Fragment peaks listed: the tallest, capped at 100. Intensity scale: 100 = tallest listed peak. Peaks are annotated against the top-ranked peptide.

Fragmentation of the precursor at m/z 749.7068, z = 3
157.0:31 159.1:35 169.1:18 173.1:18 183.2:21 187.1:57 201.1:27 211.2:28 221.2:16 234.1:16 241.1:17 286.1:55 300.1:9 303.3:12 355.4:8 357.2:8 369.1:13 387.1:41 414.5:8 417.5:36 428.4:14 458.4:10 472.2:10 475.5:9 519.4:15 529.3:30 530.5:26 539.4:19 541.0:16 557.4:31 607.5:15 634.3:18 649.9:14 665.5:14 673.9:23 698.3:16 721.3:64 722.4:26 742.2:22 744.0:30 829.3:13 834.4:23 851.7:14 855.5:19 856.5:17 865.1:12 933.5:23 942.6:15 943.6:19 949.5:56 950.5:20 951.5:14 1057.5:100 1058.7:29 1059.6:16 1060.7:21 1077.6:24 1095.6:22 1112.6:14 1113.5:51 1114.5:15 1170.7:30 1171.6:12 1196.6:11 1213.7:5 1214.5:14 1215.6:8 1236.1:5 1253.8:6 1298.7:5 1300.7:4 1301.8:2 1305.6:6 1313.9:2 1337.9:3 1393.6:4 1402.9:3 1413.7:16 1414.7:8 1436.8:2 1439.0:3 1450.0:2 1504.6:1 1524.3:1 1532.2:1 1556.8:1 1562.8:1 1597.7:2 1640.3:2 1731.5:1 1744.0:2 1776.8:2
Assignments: 303.3 (y2), 519.4 (y4), 634.3 (y5), 721.3 (y6), 834.4 (y7), 949.5 (y8), 475.5 (y8^2), 1077.6 (y9), 539.4 (y9^2), 1305.6 (y11), 673.9 (y17^3), 742.2 (b6), 855.5 (b7), 428.4 (b7^2), 942.6 (b8), 1057.5 (b9), 529.3 (b9^2), 1170.7 (b10), 1298.7 (b11), 649.9 (b11^2), 1413.7 (b12), 865.1 (b15^2), 211.2 (b2-18), 698.3 (b12-18^2), 201.1 (a2), 744.0 (p-18^3), 722.4 (y6 iso1), 950.5 (y8 iso1), 1171.6 (b10 iso1), 1414.7 (b12 iso1)
Candidate: VEERDLLSDLQDISDSERK (confidence 99%)
Modified residues: none; Error: -1.8 ppm; Matched intensity: 44%; Cleavages seen: 12 of 18; Neutral mass: 2246.099 Da; Order not shown by the fragments: V1-E2, E3-L6, S16-E17, R18-K19

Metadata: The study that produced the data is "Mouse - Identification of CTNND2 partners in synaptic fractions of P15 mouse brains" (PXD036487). The sample comes from Mus musculus. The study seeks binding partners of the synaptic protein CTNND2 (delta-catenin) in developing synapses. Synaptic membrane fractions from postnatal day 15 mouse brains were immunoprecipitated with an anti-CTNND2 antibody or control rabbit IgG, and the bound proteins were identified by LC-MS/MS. Brain subcellular fractionation gave CHAPS-solubilised synaptic membranes; co-IP used anti-CTNND2 or IgG cross-linked to protein G magnetic beads; on-bead trypsin/LysC digestion; C18 StageTip desalting; LC-MS/MS on an Orbitrap Fusion. Sample details: strain: Swiss; material: brain synaptic membrane fraction; time: postnatal day 15. The enzyme used for digestion was trypsin. Note that the data were acquired on Orbitrap Fusion with HCD fragmentation. MS2 resolution: low (0.5 m/z tolerance).